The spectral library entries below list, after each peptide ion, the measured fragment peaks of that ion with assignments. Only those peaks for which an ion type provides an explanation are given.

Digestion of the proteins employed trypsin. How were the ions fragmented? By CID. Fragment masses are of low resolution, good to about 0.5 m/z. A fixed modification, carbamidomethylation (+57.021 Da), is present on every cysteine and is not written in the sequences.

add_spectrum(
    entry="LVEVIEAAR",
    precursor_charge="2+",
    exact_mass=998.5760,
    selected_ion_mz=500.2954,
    ions=[(175.1, 7, "y1"), (185.1, 29, "a2"), (213.1, 43, "b2"), (246.1, 14, "y2"), (317.2, 18, "y3"), (342.1, 25, "b3"), (394.3, 13, "y7(2+)"), (441.2, 30, "b4"), (442.1, 12, "b4 iso1"), (446.2, 39, "y4"), (447.1, 11, "y4 iso1"), (490.9, 100, "parent-H2O(2+)"), (554.3, 21, "b5"), (559.3, 48, "y5"), (560.2, 14, "y5 iso1"), (658.3, 31, "y6"), (659.3, 15, "y6 iso1"), (683.3, 9, "b6"), (754.3, 8, "b7"), (787.4, 98, "y7"), (788.4, 51, "y7 iso1"), (825.3, 7, "b8")]
)
Certainty: almost certain

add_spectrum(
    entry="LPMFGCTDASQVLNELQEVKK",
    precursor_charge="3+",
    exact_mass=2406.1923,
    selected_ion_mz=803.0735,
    ions=[(733.1, 13, "y19(3+)"), (743.4, 10, "y13(2+)"), (744.4, 12, "y6"), (745.4, 7, "y6 iso1"), (765.6, 100, "y20(3+)"), (851.6, 9, "y15(2+)"), (873.4, 5, "y7"), (922.2, 6, "b8"), (960.1, 50, "y17(2+)"), (987.4, 11, "y8"), (1033.6, 45, "y18(2+)"), (1099.2, 31, "y19(2+)"), (1100.5, 18, "y9"), (1101.4, 11, "y9 iso1"), (1208.4, 5, "b11")]
)
Certainty: almost certain

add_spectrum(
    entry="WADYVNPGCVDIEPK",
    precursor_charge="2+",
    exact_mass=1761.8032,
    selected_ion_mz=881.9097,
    ions=[(355.1, 14, "y3-H2O or b3-H2O"), (373.1, 17, "b3 or y3"), (536.1, 13, "b4"), (635.2, 31, "b5"), (636.3, 13, "b5 iso1"), (731.2, 26, "b6-H2O"), (749.2, 32, "b6"), (753.2, 20, "y13(2+)"), (828.3, 19, "b7-H2O"), (829.3, 47, "b7-NH3"), (830.4, 23, "b7-NH3 iso1"), (846.3, 46, "b7"), (872.9, 57, "parent-H2O(2+)"), (917.4, 13, "y8"), (1014.3, 100, "y9"), (1015.4, 72, "y9 iso1"), (1128.4, 75, "y10"), (1129.4, 47, "y10 iso1"), (1227.6, 13, "y11"), (1390.5, 14, "b12 or y12")]
)
Certainty: almost certain